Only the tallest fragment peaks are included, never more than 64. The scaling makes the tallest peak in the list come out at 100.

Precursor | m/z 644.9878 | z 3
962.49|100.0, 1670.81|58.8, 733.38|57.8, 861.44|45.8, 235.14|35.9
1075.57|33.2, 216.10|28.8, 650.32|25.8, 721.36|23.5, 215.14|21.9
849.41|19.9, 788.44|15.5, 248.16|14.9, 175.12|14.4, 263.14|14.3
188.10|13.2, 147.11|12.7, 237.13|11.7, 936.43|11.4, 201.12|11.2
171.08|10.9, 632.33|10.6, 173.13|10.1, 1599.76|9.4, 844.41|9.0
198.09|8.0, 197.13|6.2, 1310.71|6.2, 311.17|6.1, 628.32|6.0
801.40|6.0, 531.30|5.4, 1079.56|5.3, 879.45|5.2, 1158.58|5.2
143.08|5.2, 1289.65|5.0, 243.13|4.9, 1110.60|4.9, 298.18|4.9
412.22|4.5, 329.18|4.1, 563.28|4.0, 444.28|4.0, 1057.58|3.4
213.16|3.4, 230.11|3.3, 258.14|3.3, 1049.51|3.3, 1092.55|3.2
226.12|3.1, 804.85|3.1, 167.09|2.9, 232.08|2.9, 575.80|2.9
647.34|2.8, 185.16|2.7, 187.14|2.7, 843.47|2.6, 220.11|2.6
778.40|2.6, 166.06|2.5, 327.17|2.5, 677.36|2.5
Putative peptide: VYAC[+57.0215]EVTH[+57.0215]QGLSSPVTK
Confidence: 0.70
Other possibilities: something unlisted, probability 0.30
What each peak is:
  1670.81 y15
  235.14 a2
  788.44 y8
  248.16 y2
  263.14 b2
  147.11 y1
  1599.76 y14
  1310.71 y12
  1110.60 y10
  298.18 int. PVT
  444.28 y4
  258.14 int. GLS
  647.34 y12-NH3 2+

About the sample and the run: Biological source: Homo sapiens. Conditions of this sample: material: kidney glomeruli (laser-microdissected, FFPE biopsy); clinical group: control (time zero kidney transplant). Proteolysis: trypsin. Which instrument? Q Exactive.